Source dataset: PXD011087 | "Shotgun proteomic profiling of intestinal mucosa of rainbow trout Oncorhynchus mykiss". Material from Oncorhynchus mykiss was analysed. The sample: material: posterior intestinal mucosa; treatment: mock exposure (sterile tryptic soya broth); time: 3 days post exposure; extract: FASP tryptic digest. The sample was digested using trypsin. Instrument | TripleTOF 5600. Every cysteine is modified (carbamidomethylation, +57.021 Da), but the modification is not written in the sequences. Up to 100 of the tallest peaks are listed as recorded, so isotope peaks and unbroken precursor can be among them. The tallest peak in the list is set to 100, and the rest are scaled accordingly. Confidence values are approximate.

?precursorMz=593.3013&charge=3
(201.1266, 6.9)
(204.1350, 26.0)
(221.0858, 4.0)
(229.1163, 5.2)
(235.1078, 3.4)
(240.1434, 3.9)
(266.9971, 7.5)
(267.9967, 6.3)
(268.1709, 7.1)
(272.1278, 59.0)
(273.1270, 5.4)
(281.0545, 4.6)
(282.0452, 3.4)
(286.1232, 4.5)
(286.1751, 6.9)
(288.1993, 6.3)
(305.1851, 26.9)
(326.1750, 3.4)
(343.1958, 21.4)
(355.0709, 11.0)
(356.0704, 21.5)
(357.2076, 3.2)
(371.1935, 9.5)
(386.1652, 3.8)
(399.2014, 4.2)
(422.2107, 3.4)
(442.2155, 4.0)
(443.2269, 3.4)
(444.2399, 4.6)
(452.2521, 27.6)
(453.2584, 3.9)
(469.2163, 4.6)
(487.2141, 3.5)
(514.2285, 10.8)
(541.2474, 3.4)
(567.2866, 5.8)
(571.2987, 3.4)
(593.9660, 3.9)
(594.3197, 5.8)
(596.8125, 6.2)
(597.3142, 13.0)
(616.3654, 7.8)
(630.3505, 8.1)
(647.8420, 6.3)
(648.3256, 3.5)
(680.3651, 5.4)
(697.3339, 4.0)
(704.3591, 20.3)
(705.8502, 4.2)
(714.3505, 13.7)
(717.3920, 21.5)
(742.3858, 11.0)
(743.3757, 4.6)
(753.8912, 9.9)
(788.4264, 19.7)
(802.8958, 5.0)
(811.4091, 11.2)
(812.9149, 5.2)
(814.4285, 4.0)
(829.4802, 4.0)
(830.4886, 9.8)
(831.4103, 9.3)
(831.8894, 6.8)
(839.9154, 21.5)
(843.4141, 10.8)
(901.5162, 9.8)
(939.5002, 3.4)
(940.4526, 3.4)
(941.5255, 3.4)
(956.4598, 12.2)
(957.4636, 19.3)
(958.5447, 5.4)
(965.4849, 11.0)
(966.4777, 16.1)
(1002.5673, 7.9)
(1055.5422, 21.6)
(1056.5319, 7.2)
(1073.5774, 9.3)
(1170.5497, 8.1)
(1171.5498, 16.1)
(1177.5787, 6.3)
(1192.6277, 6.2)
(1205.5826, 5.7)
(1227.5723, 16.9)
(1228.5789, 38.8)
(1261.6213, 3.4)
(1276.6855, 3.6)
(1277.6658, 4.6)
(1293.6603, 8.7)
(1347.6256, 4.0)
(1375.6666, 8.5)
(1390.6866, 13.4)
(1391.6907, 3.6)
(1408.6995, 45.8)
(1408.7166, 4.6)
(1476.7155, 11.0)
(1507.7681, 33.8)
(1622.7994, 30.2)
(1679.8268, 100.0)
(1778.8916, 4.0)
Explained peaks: y2 = 204.1350; y3 = 305.1851; y4 = 452.2521; y5 = 567.2866; y6 = 680.3651; y7 = 811.4091; y9 = 965.4849; y11 = 1192.6277; y11++ = 596.8125; y12 = 1293.6603; y13++ = 704.3591; y14++ = 753.8912; y16++ = 839.9154; b3 = 272.1278; b4 = 371.1935; y13-NH3 = 1390.6866; y15-NH3++ = 802.8958; y16-NH3++ = 831.4103; b12-H2O++ = 597.3142; int PGM = 286.1232; y4 13C = 453.2584; y13-NH3 13C = 1391.6907
Assignment: VGDVNTARPGMLDFTGK
Confidence: 0.99
Error: -0.4 ppm | Matched intensity: 28% | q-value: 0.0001 | Protein: Acyl-CoA-binding protein (acbp, A0A8C7RYR6) | Organism: Oncorhynchus mykiss